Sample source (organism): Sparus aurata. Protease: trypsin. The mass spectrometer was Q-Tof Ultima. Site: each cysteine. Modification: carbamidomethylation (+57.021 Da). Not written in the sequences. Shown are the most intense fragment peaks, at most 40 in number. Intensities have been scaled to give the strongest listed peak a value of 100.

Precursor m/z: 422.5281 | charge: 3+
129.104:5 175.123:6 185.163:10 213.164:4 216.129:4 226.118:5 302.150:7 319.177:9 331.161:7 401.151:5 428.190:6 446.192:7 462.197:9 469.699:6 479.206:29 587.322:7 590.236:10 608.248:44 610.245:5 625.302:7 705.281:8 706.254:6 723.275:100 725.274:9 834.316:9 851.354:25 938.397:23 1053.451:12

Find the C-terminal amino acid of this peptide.
The residue is arginine (R).

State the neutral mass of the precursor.
Evaluating 3 × (m/z − 1.00728) gives 1264.562 Da.

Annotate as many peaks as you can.
319.177 y3 +SGR
479.206 y4 +C
608.248 y5 +E
723.275 y6 +D
851.354 y7 +K
938.397 y8 +S
469.699 y8(2+)
213.164 b2 +LV
302.150 y3-NH3
590.236 y5-H2O
706.254 y6-NH3
185.163 a2
331.161 int. DSK
446.192 int. DSKD

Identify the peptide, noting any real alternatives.
LVDSKDECSGR 99%

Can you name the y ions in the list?
y3, y4, y5, y6, y7 and y8.

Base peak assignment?
The peak at m/z 723.275 belongs to y6, i.e. the last 6 residues (DECSGR), charge 1+.

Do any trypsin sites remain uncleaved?
n = 1; after K5.